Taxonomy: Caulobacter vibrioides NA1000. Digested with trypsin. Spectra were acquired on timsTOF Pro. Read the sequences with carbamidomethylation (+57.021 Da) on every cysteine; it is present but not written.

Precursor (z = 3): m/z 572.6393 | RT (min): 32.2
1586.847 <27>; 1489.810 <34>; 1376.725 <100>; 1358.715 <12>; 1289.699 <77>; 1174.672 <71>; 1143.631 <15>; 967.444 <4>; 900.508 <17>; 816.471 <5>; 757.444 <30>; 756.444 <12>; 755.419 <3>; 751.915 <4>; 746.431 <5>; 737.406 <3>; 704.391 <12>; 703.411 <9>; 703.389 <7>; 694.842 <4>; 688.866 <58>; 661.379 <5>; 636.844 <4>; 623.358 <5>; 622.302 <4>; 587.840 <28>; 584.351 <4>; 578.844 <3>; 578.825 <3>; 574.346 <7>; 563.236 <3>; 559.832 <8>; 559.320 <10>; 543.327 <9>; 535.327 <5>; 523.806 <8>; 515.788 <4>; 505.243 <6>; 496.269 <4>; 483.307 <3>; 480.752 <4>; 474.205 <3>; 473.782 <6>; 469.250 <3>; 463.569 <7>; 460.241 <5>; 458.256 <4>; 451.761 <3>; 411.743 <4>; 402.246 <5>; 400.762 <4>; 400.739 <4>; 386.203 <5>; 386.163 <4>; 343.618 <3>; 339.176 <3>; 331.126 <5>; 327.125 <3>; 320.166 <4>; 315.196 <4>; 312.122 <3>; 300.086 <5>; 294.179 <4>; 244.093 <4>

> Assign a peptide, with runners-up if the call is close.
* EPISDGATFVRPASLR, very high, 99%

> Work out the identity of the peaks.
244.09: internal DGA, 331.13: internal SDGA, 523.81: y9^2+, 543.33: y5, 559.32: y10^2+, 578.83: y11-H2O^2+, 587.84: y11^2+, 636.84: y12-NH3^2+, 688.87: y13^2+, 1174.67: y11, 1289.70: y12, 1358.72: y13-H2O, 1376.73: y13, 1489.81: y14, 1586.85: y15

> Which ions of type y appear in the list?
y5, y9, y10, y11, y12, y13, y14 and y15.

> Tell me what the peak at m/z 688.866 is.
The m/z 688.866 peak is y13^2+, meaning the last 13 residues (SDGATFVRPASLR), charge 2+.

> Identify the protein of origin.
TonB-dependent outer membrane receptor (CCNA_01149, A0A0H3C8R7), residues 101 to 116.

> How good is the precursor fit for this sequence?
-2.4 ppm, based on a calculated m/z of 572.6407.